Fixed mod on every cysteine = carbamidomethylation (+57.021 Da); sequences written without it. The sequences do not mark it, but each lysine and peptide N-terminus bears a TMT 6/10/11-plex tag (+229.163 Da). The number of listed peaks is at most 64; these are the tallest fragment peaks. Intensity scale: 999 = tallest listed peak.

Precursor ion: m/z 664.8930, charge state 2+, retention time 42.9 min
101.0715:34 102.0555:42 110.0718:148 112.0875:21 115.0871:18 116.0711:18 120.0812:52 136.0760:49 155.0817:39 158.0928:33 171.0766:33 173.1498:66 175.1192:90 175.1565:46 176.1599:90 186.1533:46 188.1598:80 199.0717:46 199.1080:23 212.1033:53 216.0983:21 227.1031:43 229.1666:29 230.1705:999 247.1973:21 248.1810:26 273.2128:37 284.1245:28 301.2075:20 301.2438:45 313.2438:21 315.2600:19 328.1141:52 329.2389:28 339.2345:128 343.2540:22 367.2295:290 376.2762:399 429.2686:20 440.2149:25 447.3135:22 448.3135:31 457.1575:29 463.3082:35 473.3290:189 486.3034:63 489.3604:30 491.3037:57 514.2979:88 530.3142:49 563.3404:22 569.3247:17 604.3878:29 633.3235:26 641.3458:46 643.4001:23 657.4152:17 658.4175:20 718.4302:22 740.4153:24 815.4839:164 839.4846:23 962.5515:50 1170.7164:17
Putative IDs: {"HFPNIDK": "almost certain"}
Modifications: only the fixed ones
Formula: C56[13C]8H99N13[15N]2O15
Mass error: +4.5 ppm
Matched intensity: 57%
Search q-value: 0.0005
Source protein: Cytoplasmic dynein 1 heavy chain 1 (Dync1h1, Q9JHU4)
Position in protein: 2855-2861
Observed mass: 1327.771 Da
Annotation: y1+ (376.2762) | y2+ (491.3037) | y3+ (604.3878) | y4+ (718.4302) | y5+ (815.4839) | y6+ (962.5515) | b1+ (367.2295) | b2+ (514.2979) | a1+ (339.2345) | a2+ (486.3034) | internal PNID (440.2149) | immonium H (110.0718) | immonium F (120.0812) | tag ion (230.1705)

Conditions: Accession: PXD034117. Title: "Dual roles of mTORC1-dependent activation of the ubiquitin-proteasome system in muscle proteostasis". The sample was sourced from Mus musculus. Digested with trypsin. The peptides were measured on Q Exactive HF.